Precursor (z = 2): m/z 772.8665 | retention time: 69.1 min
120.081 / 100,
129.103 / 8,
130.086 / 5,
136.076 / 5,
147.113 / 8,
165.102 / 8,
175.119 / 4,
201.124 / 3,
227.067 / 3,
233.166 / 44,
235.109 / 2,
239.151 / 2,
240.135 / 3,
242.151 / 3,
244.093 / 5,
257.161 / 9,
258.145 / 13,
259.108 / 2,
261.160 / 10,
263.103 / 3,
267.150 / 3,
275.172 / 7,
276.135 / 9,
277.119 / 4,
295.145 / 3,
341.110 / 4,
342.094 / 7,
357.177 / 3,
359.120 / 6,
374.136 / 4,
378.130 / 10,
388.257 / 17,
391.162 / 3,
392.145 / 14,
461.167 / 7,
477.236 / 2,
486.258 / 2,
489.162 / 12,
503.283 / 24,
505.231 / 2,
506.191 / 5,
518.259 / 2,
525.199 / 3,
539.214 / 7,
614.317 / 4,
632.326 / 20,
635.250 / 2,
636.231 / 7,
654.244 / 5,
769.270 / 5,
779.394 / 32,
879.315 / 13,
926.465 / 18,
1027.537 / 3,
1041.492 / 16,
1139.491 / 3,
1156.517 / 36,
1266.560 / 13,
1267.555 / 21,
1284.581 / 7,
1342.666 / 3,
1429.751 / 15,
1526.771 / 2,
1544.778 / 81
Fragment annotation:
- 147.113: y1 +K
- 275.172: y2 +Q
- 388.257: y3 +L
- 503.283: y4 +D
- 632.326: y5 +E
- 779.394: y6 +F
- 926.465: y7 +F
- 1041.492: y8 +D
- 1156.517: y9 +D
- 1284.581: y10 +Q
- 261.160: b2 +LF
- 129.103: y1-H2O
- 130.086: y1-NH3
- 257.161: y2-H2O
- 258.145: y2-NH3
- 486.258: y4-NH3
- 614.317: y5-H2O
- 1139.491: y9-NH3
- 1266.560: y10-H2O
- 1267.555: y10-NH3
- 233.166: a2
- 235.109: DF-CO internal
- 242.151: LQ internal
- 244.093: QD internal
- 259.108: FE-H2O internal
- 263.103: DF internal
- 267.150: FF-CO internal
- 276.135: FQ internal
- 277.119: FE internal
- 295.145: FF internal
- 357.177: DLQ internal
- 359.120: QDD internal
- 374.136: FED-H2O internal
- 378.130: DDF internal
- 391.162: FQD internal
- 392.145: FED internal
- 505.231: FEDL internal
- 506.191: FQDD internal
- 525.199: DDFF internal
- 539.214: DFFE internal
- 120.081: imm. F
Possible peptides:
#1 LFQDDFFEDLQK - 0.99
Molecular formula: C72H101N15O23
Theoretical neutral mass: 1543.7195 Da
Precursor error: -0.7 ppm
Share of listed intensity explained: 72%
Bonds covered: 10 of 11
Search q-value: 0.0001
Order not fixed by the main ion series: L1-F2

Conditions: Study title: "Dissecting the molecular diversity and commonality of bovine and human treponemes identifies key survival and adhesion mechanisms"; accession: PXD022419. Experimental condition: organism: Treponema phagedenis; material: cell pellet. The proteins underwent trypsin digestion. The mass spectrometer was Q Exactive.